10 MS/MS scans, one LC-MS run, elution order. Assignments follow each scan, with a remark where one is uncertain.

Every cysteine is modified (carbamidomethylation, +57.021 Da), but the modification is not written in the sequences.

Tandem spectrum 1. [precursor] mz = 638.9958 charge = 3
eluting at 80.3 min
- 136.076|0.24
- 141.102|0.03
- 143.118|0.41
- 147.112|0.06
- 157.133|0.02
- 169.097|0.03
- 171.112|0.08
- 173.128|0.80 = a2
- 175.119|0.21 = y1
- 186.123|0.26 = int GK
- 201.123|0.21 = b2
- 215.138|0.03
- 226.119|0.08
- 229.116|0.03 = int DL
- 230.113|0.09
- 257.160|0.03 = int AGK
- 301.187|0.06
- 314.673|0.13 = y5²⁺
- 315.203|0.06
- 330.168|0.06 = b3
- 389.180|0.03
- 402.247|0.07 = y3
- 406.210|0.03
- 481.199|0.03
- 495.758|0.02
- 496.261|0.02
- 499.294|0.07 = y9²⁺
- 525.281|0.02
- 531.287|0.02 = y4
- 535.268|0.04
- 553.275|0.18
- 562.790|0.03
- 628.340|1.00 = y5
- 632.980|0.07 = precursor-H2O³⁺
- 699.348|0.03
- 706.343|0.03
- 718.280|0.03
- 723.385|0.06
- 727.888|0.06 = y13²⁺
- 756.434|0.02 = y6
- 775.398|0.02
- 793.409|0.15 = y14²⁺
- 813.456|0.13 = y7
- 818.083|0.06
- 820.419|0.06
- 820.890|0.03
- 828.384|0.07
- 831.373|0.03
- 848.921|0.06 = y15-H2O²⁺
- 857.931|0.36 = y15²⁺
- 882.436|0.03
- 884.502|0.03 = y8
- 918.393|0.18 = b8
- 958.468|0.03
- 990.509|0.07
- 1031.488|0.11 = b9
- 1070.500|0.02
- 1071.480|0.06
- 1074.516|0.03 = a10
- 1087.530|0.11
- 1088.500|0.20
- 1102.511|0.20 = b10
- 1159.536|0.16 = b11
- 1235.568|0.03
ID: SIEMGRD(me)DLAGKPENIR
Confidence: 0.35
Could also be: SIEMGRDD(me)LAGKPENIR (prob. 0.35); SIEMGR(me)DDLAGKPENIR (prob. 0.20)
Same sequence; the site is what is uncertain.

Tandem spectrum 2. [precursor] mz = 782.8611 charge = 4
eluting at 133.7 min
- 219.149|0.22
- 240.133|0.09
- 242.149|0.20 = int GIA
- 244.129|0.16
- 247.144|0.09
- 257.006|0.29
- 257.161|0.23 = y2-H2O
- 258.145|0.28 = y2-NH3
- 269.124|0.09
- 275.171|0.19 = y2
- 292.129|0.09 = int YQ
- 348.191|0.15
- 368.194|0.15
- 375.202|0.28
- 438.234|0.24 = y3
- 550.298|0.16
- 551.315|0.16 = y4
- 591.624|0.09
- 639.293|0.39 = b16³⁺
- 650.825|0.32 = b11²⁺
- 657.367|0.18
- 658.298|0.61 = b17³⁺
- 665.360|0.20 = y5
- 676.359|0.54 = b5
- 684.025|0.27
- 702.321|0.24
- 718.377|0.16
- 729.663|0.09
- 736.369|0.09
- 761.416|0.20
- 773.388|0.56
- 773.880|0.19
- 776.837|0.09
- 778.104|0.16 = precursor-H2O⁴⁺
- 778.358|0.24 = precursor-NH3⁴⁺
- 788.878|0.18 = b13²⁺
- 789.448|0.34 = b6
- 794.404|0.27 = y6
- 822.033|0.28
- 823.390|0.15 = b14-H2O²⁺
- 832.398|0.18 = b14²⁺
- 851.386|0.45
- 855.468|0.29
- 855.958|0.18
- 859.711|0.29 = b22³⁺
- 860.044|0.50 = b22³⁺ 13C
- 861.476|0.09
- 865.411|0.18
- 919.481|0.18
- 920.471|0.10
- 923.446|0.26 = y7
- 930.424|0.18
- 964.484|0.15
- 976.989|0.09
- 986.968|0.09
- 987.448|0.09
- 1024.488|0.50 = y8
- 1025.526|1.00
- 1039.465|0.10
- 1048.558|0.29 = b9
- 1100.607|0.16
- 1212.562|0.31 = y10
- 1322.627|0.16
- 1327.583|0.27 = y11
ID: RIWYGIATSHDFESHDGMTEENLYQK isolated at M+1
Confidence: 0.99

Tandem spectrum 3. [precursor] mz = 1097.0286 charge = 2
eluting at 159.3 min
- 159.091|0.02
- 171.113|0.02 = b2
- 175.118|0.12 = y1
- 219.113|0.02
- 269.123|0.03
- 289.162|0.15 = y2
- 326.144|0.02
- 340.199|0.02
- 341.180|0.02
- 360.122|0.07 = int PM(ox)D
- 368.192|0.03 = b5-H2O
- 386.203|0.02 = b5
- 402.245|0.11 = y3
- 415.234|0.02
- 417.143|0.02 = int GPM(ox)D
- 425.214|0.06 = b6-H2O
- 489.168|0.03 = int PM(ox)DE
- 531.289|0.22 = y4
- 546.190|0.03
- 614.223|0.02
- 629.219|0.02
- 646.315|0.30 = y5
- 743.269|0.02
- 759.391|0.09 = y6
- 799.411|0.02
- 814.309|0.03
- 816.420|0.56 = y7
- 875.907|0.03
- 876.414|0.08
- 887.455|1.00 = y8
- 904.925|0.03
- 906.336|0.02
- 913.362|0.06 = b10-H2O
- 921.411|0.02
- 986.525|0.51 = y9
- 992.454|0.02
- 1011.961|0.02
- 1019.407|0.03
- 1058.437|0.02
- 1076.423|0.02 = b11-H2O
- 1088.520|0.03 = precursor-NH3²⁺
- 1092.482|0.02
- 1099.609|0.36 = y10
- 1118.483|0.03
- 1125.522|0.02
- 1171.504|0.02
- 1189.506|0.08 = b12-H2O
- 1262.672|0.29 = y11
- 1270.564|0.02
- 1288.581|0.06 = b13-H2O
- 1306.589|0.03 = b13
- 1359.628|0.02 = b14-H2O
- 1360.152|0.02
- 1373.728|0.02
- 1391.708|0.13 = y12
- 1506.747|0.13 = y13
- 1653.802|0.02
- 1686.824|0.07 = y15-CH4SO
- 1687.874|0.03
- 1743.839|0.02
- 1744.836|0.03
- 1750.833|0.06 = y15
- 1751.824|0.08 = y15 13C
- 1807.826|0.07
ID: VAGGTGPM(ox)DEYLVAGIDEINR
Confidence: 0.99

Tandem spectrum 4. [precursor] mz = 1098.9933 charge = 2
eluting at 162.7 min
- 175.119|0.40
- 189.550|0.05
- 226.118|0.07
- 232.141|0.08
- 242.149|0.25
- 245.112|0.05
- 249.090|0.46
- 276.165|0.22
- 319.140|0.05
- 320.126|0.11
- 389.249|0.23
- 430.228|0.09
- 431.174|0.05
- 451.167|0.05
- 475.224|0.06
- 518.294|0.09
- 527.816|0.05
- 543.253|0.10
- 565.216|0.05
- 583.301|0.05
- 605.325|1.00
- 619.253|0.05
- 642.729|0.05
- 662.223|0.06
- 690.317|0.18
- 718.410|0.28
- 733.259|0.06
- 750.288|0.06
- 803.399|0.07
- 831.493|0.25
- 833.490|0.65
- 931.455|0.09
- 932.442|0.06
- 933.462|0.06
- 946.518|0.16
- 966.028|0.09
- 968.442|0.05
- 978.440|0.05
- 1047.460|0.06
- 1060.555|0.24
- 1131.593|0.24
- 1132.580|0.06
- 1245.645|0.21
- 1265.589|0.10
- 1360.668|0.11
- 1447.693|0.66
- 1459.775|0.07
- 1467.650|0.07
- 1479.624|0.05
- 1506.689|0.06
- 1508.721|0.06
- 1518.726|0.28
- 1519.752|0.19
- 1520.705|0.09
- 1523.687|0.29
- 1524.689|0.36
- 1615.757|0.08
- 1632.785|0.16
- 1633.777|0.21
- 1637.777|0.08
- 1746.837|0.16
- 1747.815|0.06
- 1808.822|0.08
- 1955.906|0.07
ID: unassigned

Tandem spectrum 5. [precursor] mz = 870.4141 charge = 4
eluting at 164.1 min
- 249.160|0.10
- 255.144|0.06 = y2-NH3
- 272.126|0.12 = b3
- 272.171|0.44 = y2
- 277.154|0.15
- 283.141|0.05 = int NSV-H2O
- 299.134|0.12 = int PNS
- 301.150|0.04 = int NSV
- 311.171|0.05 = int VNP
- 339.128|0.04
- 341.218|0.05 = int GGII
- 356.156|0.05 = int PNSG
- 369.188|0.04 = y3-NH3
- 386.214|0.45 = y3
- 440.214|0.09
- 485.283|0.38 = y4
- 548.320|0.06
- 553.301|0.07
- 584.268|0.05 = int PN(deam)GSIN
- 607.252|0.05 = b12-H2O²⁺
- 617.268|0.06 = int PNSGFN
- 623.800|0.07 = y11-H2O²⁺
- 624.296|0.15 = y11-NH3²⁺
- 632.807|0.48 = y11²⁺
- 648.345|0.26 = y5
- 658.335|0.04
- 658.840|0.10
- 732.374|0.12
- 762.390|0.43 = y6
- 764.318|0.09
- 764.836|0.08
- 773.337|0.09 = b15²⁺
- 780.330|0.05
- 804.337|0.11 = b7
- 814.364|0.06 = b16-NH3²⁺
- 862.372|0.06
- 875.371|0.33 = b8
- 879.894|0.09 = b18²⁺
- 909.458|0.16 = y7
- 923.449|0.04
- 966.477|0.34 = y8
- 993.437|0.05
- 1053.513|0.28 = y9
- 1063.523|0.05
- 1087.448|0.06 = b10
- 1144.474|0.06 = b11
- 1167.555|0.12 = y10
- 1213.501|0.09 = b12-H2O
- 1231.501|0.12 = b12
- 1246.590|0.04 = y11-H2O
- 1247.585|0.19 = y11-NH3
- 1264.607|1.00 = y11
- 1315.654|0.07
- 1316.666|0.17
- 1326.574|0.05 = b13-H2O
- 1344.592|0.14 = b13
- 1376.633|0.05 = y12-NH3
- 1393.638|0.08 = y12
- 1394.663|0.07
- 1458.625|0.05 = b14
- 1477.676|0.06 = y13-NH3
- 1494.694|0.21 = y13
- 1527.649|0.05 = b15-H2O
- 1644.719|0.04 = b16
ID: AAEYMTHAPN(deam)GSINSVGGIITEPNSGFNYVNPR
Confidence: 0.98

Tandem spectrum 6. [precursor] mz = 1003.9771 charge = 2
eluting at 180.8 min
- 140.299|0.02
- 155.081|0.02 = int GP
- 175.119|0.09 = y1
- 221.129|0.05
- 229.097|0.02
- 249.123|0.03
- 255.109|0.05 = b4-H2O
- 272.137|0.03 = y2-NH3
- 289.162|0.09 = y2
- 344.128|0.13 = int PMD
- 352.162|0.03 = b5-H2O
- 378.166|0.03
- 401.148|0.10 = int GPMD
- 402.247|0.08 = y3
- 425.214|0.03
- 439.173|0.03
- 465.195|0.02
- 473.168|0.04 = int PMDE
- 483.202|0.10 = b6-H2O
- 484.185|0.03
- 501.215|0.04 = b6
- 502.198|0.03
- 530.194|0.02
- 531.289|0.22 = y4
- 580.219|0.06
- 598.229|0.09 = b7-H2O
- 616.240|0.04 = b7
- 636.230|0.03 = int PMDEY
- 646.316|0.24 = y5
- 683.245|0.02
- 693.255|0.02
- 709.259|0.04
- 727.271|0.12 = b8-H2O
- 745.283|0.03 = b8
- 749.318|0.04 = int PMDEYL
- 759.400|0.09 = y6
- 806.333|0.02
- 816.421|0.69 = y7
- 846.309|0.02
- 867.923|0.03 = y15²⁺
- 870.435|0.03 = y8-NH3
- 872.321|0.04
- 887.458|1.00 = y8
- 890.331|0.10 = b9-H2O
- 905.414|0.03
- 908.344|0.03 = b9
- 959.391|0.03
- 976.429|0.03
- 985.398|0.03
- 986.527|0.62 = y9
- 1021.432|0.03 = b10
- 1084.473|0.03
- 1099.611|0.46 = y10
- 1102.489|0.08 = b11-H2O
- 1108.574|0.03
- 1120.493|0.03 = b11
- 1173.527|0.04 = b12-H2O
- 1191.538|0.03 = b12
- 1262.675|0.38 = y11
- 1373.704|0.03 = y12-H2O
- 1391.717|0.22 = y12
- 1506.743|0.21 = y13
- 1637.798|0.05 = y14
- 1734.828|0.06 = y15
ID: GGTGPMDEYLVAGIDEINR
Confidence: 0.99

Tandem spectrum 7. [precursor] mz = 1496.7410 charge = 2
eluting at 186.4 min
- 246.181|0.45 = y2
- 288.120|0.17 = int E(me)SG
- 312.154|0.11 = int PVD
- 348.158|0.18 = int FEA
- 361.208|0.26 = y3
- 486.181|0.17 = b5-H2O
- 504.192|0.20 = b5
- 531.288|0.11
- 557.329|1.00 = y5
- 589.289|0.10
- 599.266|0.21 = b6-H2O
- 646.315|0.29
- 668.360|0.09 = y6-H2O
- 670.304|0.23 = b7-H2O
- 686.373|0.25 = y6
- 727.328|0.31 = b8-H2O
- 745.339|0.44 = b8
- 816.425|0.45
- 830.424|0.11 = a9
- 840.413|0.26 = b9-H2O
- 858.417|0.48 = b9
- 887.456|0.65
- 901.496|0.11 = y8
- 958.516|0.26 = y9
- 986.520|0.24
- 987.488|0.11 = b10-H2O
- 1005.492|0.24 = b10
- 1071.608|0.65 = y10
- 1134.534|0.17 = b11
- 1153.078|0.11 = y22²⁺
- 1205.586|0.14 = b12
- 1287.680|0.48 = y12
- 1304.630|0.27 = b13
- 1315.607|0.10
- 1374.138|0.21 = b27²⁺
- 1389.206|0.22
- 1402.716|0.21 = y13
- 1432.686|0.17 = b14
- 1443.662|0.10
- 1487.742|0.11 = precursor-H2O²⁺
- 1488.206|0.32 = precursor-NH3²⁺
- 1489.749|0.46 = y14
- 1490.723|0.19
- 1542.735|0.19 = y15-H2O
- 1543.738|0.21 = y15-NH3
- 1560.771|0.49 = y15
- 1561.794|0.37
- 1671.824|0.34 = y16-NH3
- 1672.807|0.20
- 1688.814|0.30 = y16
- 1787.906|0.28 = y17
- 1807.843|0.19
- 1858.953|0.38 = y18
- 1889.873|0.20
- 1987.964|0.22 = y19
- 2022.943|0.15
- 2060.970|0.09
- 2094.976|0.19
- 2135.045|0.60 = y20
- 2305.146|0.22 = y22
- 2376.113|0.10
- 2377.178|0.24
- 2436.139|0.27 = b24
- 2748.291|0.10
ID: SE(me)SGEIAGIFEAVQASDTDLGSKEPVDVK
Confidence: 0.45
Could also be: SESGE(me)IAGIFEAVQASDTDLGSKEPVDVK (prob. 0.45)
Same sequence; the site is what is uncertain.

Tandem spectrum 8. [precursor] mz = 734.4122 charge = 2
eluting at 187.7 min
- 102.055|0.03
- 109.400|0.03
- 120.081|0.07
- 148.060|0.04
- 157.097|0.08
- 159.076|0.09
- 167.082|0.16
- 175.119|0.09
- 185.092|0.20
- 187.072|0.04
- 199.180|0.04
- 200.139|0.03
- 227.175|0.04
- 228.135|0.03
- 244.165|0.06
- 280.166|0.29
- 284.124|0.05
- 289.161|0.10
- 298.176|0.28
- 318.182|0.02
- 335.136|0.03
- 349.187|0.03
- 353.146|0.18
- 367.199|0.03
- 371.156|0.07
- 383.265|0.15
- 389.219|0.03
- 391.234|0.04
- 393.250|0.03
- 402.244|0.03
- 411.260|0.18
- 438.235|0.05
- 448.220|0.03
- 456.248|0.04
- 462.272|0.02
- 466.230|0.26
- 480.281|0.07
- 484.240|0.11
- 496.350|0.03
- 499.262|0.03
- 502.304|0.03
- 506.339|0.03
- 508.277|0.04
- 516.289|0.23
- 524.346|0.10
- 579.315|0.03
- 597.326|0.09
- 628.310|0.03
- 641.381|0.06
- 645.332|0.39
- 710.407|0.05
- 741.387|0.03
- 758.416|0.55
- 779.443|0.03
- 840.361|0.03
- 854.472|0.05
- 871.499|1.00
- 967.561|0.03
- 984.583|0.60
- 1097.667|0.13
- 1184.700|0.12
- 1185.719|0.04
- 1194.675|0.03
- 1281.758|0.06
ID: unknown

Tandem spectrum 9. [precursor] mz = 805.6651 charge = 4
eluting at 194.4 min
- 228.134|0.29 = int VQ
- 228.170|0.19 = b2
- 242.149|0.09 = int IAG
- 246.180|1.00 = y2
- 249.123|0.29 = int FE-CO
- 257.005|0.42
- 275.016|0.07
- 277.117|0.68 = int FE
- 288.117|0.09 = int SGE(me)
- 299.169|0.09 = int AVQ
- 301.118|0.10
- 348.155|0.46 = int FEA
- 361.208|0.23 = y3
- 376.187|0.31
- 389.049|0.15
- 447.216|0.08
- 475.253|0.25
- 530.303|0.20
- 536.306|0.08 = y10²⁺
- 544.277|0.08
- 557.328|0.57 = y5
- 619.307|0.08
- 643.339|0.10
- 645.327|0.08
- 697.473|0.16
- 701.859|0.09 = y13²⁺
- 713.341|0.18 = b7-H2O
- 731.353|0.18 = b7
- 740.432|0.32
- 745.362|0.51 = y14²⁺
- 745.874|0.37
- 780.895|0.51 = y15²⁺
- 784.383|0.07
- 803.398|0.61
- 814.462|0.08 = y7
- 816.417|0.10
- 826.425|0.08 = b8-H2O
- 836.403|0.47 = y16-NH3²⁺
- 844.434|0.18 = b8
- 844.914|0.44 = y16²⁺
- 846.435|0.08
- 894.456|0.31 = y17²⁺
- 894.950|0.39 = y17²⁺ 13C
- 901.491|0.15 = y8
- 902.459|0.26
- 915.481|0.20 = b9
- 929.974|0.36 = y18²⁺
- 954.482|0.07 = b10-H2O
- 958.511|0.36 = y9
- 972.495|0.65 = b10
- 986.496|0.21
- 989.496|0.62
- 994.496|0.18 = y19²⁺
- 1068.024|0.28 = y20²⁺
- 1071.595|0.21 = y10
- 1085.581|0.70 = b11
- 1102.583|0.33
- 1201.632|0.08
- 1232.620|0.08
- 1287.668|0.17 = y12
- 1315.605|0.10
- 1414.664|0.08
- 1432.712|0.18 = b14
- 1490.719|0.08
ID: VKSESGE(me)IAGIFEAVQASDTDLGSKEPVDVK
Confidence: 0.40
Could also be: VKSE(me)SGEIAGIFEAVQASDTDLGSKEPVDVK (prob. 0.40)
Same sequence; the site is what is uncertain.

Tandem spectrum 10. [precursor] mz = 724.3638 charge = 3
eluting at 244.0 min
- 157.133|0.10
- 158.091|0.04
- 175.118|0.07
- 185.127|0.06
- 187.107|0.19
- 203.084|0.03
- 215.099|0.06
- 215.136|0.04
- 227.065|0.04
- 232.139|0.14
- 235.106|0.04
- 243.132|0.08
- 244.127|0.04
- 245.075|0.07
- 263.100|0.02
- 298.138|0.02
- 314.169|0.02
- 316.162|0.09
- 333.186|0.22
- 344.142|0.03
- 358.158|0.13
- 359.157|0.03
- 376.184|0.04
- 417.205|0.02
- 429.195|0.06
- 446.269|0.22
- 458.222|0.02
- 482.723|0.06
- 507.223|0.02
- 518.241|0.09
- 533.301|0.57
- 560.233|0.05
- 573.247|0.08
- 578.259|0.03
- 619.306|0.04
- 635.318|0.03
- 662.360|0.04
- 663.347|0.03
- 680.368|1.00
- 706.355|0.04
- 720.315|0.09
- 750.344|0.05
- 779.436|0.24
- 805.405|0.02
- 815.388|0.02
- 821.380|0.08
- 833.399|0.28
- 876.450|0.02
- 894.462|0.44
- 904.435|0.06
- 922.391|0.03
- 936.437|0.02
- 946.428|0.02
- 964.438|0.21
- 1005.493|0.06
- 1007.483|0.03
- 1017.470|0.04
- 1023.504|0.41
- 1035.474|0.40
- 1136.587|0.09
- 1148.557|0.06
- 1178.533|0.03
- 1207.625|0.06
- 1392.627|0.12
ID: no peptide assigned

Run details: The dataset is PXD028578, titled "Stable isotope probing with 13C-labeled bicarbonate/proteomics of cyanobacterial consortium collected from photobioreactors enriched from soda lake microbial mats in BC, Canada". The sample material stems from Phormidium sp. OSCR. Conditions of this sample: material: cell pellet; treatment: 13C-bicarbonate (2% 13C); setting: stirred photobioreactor, 16:8 h light:dark. The protease here was trypsin. Acquired on Q Exactive with HCD.